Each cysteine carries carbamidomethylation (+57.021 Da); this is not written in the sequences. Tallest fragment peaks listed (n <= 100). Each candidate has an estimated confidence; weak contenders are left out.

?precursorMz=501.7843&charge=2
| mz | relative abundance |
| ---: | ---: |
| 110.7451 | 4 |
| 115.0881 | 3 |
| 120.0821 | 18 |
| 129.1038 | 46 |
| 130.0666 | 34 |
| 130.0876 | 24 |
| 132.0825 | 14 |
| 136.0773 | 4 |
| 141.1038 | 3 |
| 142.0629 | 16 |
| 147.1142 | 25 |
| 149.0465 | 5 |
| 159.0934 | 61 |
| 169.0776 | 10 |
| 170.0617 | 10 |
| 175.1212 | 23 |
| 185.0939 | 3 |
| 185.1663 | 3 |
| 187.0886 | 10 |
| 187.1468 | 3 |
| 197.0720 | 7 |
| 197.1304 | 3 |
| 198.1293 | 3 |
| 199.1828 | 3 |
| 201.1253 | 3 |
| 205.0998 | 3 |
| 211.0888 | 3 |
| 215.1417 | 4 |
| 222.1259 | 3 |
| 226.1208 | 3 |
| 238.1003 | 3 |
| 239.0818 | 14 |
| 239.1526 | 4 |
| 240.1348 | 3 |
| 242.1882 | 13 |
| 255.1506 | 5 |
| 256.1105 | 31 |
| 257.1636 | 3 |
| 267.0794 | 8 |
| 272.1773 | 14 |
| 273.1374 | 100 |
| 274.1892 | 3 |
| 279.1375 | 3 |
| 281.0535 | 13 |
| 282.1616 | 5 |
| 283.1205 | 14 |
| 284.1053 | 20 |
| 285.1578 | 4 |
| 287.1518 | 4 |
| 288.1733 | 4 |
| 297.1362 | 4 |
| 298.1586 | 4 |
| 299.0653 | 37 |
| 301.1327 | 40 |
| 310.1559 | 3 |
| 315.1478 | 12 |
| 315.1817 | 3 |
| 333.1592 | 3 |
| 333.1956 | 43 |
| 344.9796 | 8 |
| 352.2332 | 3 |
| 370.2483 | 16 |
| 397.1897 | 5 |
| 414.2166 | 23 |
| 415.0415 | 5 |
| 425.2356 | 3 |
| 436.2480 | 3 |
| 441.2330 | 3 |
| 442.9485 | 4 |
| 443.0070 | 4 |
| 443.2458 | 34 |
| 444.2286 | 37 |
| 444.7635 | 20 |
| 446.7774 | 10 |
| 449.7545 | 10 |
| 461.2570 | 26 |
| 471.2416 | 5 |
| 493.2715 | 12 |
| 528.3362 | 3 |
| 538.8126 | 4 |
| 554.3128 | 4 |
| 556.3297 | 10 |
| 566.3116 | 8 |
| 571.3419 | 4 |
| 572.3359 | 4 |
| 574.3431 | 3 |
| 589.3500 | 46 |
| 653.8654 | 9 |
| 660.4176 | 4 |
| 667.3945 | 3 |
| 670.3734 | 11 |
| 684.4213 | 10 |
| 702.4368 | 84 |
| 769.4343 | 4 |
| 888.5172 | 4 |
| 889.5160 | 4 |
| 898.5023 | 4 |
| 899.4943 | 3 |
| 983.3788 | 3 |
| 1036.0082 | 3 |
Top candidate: NWIKQWK, probability 99%
Elemental formula: C49H71N13O10
Monoisotopic mass: 1001.5447 Da
Matched intensity: 61%
Observed mass: 1001.554 Da
Fragment matches:
273.1374 a2+
702.4368 y5+
159.0934 imm W
589.3500 y4+
129.1038 y1-H2O+
333.1956 y2+
301.1327 b2+
444.2286 y3-NH3+
443.2458 y3-H2O+
461.2570 y3+
147.1142 y1+
130.0876 y1-NH3+
414.2166 b3+
444.7635 y6++
284.1053 b2-NH3+
370.2483 int IKQ
283.1205 b2-H2O+
242.1882 int IK
315.1478 int QW
493.2715 parent-NH3++
670.3734 b5+
556.3297 int WIKQ
397.1897 b3-NH3+
889.5160 y6+ M+1
571.3419 y4-H2O+
888.5172 y6+
287.1518 int QW-CO
436.2480 y6-NH3++
257.1636 int KQ

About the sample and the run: Species of origin: Homo sapiens. Fragmentation was done with HCD.